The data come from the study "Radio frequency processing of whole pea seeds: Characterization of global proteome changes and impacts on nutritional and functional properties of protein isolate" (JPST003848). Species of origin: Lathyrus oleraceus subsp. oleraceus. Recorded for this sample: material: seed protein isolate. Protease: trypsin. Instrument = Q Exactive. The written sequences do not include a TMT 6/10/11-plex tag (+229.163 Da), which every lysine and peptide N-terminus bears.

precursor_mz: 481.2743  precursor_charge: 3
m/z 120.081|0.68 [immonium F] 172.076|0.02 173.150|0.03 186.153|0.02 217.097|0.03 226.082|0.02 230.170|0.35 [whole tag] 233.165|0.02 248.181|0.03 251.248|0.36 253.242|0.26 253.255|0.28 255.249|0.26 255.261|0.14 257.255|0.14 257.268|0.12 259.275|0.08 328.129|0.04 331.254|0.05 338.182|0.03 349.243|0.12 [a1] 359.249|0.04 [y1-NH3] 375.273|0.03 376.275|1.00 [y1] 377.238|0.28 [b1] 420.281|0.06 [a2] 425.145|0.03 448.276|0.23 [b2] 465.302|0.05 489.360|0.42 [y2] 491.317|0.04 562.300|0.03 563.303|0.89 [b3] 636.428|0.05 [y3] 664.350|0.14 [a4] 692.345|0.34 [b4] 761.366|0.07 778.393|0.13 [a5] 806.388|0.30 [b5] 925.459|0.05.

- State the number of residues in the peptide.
  The peptide has 8 residues.

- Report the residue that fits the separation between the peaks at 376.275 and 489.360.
  A difference of 113.085 is observed; it matches leucine or isoleucine (L/I), residue mass 113.084.

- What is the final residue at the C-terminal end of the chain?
  Lysine [K].

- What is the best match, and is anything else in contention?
  FADENFIK
Certainty: near certain

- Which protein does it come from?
  Peptidyl-prolyl cis-trans isomerase (KIW84_074055, A0A9D4VQB0, Pisum sativum), residues 90 to 97 (other genes whose proteins hold it: 1).

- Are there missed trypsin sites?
  None.